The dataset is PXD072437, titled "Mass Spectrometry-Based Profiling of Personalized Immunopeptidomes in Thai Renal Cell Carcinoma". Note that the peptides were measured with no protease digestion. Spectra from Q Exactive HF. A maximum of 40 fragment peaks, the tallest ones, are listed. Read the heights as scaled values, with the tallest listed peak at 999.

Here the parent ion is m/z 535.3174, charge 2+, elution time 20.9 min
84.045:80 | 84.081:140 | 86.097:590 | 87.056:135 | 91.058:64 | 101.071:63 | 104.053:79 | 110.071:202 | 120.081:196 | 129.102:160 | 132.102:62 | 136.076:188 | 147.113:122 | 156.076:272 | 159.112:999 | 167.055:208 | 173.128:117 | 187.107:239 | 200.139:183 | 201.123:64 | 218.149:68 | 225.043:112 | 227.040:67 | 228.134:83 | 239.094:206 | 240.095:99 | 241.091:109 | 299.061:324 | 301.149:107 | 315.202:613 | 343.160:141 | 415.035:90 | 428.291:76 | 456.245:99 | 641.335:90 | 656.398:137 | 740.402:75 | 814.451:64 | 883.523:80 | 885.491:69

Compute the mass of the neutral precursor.
Using (m/z − 1.00728) × 2, the mass is 1068.620 Da.

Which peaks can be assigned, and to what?
147.113 (y1 +K), 218.149 (y2 +A), 315.202 (y3 +P), 656.398 (y6 +DIL), 883.523 (y8 +NI), 187.107 (b2 +SV), 301.149 (b3 +N), 129.102 (y1-H2O), 200.139 (y2-H2O), 201.123 (y2-NH3), 159.112 (a2), 228.134 (internal NI), 343.160 (internal NID), 456.245 (internal NIDI), 84.081 (imm(K-NH3)), 86.097 (imm(L/I)), 87.056 (imm(N))

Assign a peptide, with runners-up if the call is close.
SVNIDILPAK
P(correct): 99%

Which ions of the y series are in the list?
y1, y2, y3, y6 and y8.